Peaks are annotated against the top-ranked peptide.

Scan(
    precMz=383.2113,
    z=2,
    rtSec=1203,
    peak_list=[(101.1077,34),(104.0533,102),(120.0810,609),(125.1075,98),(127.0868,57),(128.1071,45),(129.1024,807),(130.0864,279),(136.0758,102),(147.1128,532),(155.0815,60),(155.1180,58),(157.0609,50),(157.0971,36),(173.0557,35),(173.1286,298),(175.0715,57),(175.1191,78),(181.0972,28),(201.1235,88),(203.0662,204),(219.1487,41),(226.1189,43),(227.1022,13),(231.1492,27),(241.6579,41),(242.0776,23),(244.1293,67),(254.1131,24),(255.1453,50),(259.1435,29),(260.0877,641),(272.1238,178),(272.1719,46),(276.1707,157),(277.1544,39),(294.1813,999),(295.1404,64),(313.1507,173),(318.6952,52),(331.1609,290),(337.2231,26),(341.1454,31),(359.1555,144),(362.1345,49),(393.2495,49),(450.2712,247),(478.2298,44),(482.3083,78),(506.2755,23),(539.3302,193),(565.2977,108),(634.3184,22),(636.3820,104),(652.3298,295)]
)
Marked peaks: 101.1077 (immonium K); 120.0810 (immonium F); 129.1024 (y1-H2O); 130.0864 (y1-NH3); 147.1128 (y1); 157.0971 (internal GV); 173.0557 (internal DG); 173.1286 (a2); 175.0715 (internal SD-CO); 201.1235 (b2); 203.0662 (internal SD); 242.0776 (internal SDG-H2O); 260.0877 (internal SDG); 272.1238 (internal DGV); 276.1707 (y2-H2O); 277.1544 (y2-NH3); 294.1813 (y2); 359.1555 (internal SDGV); 393.2495 (y3); 450.2712 (y4); 565.2977 (y5); 634.3184 (y6-H2O); 652.3298 (y6)
Best match: LSDGVFK [99%]
PTMs: none | Elemental formula: C35H56N8O11 | Theoretical neutral mass: 764.4069 Da | Precursor error: +1.6 ppm | Matched intensity: 73% | Protein: Prolargin (Prelp, Q9JK53) | Residues: 203-209 | Taxon: Mus musculus | Precursor neutral mass: 764.408 Da | Order not shown by the fragments: none

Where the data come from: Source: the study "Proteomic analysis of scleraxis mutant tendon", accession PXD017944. Taxon: Mus musculus. Sample conditions: material: plantaris tendon; genotype: scleraxis mutant; treatment: mechanical overload; time: 7 days overload; extract: 4 M guanidine-HCl soluble fraction. Digest: trypsin. The mass spectrometer used for acquisition was Q Exactive.